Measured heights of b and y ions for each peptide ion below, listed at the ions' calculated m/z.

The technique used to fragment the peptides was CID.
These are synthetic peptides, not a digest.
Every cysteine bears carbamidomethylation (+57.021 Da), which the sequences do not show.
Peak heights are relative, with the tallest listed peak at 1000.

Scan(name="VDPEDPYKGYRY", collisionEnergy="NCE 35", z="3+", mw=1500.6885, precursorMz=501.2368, mz=[644.304,215.103,473.743,701.817,182.081,531.256,595.777,556.225,558.267,816.341,946.478,338.182,686.362,472.722,279.637,441.198,1061.505,501.232,653.278,312.155,425.216], height=[1000,92,44,23,22,7,6,6,3,1,1,1,1,1,1,1,1,1,1,1,1], ion=["y10²⁺","b2","y7²⁺","y11²⁺","y1","y8²⁺","y9²⁺","b5","y4","b7","y7","y2","y5","b8²⁺","y4²⁺","b4","y8","b9²⁺","b6","b3","y6²⁺"])

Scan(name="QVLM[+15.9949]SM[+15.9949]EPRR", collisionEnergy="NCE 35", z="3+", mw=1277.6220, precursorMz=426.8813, mz=[396.195,526.255,469.713,552.762,214.640,175.119,352.679,575.789,279.161,228.134,331.220,166.114,575.286,557.315,488.254,341.218,948.417,704.351,851.364,428.273,722.321,791.383], height=[1000,903,711,201,186,133,117,81,58,57,34,34,32,32,26,15,10,6,5,4,3,1], ion=["y6²⁺","y8²⁺","y7²⁺","b9²⁺","y3²⁺","y1","y5²⁺","y9²⁺","y4²⁺","b2","y2","y2²⁺","b5","y4","b4","b3","b8","y5","b7","y3","b6","y6"])

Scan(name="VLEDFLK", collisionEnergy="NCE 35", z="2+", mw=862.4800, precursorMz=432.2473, mz=[651.335,213.160,764.419,522.292,407.265,382.713,717.382,342.202,457.229,147.113,260.197,604.298,326.171,261.650], height=[1000,409,211,95,30,30,26,26,14,13,8,6,1,1], ion=["y5","b2","y6","y4","y3","y6²⁺","b6","b3","b4","y1","y2","b5","y5²⁺","y4²⁺"])

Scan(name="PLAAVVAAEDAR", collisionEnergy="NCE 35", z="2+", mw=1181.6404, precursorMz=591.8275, mz=[731.368,632.300,452.287,561.263,972.511,551.355,830.437,353.218,622.392,901.474,937.499,490.226,282.181,246.156,211.144,693.429,361.183,822.472,1008.536,1085.595,175.119,543.301,451.241,486.759,415.722,366.188], height=[1000,693,552,469,435,432,390,337,294,222,208,198,184,162,131,130,84,70,33,26,19,13,7,6,4,3], ion=["y7","y6","b5","y5","y10","b6","y8","b4","b7","y9","b10","y4","b3","y2","b2","b8","y3","b9","b11","y11","y1","y11²⁺","y9²⁺","y10²⁺","y8²⁺","y7²⁺"])

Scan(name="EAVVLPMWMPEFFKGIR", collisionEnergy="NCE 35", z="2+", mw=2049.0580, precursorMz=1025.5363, mz=[1538.765,769.886,993.552,826.428,1124.592,1310.671,875.962,1651.849,512.308,399.224,926.480,1441.712,881.938,1057.521,925.496,767.456,620.388,655.839,300.155,721.360,961.015,896.499,497.279,345.224,473.319,740.401,609.361,1750.917,853.428,1875.954,1430.685,562.800,1577.753,1154.574,1283.616,1762.870,938.480,1705.848,288.203,1849.986], height=[1000,662,518,314,259,138,137,82,64,64,56,47,47,46,42,37,22,21,20,20,20,17,16,15,15,12,11,10,10,9,7,6,5,4,4,3,2,2,1,1], ion=["y12","y12²⁺","y8","y13²⁺","y9","y10","y14²⁺","y13","b5","b4","b8","y11","b15²⁺","b9","y15²⁺","y6","y5","y10²⁺","b3","y11²⁺","y16²⁺","y7","y8²⁺","y3","y4","b7","b6","y14","b14²⁺","b16","b12","y9²⁺","b13","b10","b11","b15","b16²⁺","b14","y2","y15"])

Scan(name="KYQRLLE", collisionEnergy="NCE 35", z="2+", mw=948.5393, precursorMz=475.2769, mz=[821.452,401.750,658.388,411.229,148.060,530.330,689.409,802.493,261.145,345.208,292.166,420.224,374.229,288.666,329.698], height=[1000,487,417,131,98,92,80,78,62,57,41,18,13,11,4], ion=["y6","b6²⁺","y5","y6²⁺","y1","y4","b5","b6","y2","b5²⁺","b2","b3","y3","b4²⁺","y5²⁺"])

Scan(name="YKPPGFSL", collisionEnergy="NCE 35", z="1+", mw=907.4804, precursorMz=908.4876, mz=[617.329,520.277,777.393,690.361,486.271,389.218,745.424,292.166,543.293,366.202,423.224], height=[1000,33,19,13,8,7,4,1,1,1,1], ion=["y6","y5","b7","b6","b4","b3","y7","b2","b5","y3","y4"])

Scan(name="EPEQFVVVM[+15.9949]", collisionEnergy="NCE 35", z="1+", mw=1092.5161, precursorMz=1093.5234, mz=[928.477,829.409,730.341,631.272,463.258,610.327,738.385,867.428,484.204,364.190,356.145,964.481], height=[1000,801,430,88,52,49,49,22,19,12,11,9], ion=["b8","b7","b6","b5","y4","y5","y6","y7","b4","y3","b3","y8"])

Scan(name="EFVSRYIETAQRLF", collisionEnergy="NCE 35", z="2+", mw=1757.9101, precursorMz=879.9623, mz=[815.441,740.881,735.415,1024.510,1140.605,741.907,797.423,864.457,895.467,977.541,1196.595,619.320,1324.653,634.367,782.383,1125.557,692.373,435.271,563.282,563.330,277.118,662.830,1296.706,489.274,279.170,463.219,570.806,448.237,376.187,1383.738,1482.806], height=[1000,847,608,520,270,223,164,155,145,115,110,88,73,61,59,59,56,42,42,42,29,14,11,9,8,3,3,3,2,2,1], ion=["y13²⁺","b12²⁺","y6","b8","y9","y12²⁺","b13²⁺","y7","b7","y8","b10","b5","b11","y5","b6","b9","y11²⁺","y3","b9²⁺","y4","b2","b11²⁺","y10","y8²⁺","y2","b4","y9²⁺","b7²⁺","b3","y11","y12"])

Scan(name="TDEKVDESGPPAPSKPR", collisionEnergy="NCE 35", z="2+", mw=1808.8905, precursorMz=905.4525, mz=[797.415,584.352,1122.590,849.494,1237.617,993.548,688.315,732.894,1336.686,1226.554,573.288,1538.733,752.441,817.357,961.411,272.172,655.389,346.124,474.219,668.846,854.929,400.267,818.397,578.262,487.299,619.312,1323.606,1410.638,1058.464,561.799,425.251,1635.786,662.307,1464.781,481.209,1155.516,452.698,705.823,453.761,497.277,613.780,1593.823,769.870], height=[1000,553,524,514,506,419,240,211,205,199,110,104,102,94,73,47,42,34,34,33,33,29,22,19,17,17,14,13,13,11,9,9,9,7,7,6,5,5,5,3,2,2,2], ion=["y15²⁺","y5","y11","y8","y12","y10","b6","y14²⁺","y13","b12","b5","b15","y7","b7","b9","y2","y6","b3","b4","y13²⁺","y16²⁺","y3","b16²⁺","b11²⁺","y4","y12²⁺","b13","b14","b10","y11²⁺","y8²⁺","b16","b13²⁺","y14","b9²⁺","b11","b8²⁺","b14²⁺","y9²⁺","y10²⁺","b12²⁺","y15","b15²⁺"])

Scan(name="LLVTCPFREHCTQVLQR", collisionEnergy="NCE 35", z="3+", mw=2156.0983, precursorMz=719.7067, mz=[965.972,916.438,785.899,865.914,227.175,744.436,904.467,1022.514,521.267,515.330,643.389,871.429,627.327,587.322,927.971,737.373,1116.587,416.262,427.292,821.895,992.001,326.244,452.737,663.838,1041.526,303.178,757.866,1253.646,987.544,1170.568,831.443,322.198,494.276,258.169], height=[1000,953,633,374,92,91,85,69,49,46,45,37,37,33,33,32,31,30,29,29,26,25,19,18,11,10,9,9,8,5,4,3,3,3], ion=["y15²⁺","y14²⁺","y12²⁺","y13²⁺","b2","y6","y7","y16²⁺","y8²⁺","y4","y5","b14²⁺","b10²⁺","b5","b15²⁺","y11²⁺","b9","y3","b4","b13²⁺","b16²⁺","b3","y7²⁺","y10²⁺","y8","y2","b12²⁺","b10","b8","y9","b7","y5²⁺","b8²⁺","y4²⁺"])

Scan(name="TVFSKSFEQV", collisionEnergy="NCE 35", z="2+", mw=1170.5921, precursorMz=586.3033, mz=[971.483,527.764,201.123,486.245,926.462,824.415,563.319,797.419,609.288,737.383,246.145,348.192,1054.520,375.187,435.224,522.256,650.351,463.735,535.779,399.213,369.195,282.163,1070.552], height=[1000,320,240,211,148,136,124,65,57,57,48,47,41,36,34,33,28,13,6,2,1,1,1], ion=["y8","b9²⁺","b2","y8²⁺","b8","y7","b5","b7","y5","y6","y2","b3","b9","y3","b4","y4","b6","b8²⁺","y9²⁺","b7²⁺","y6²⁺","b5²⁺","y9"])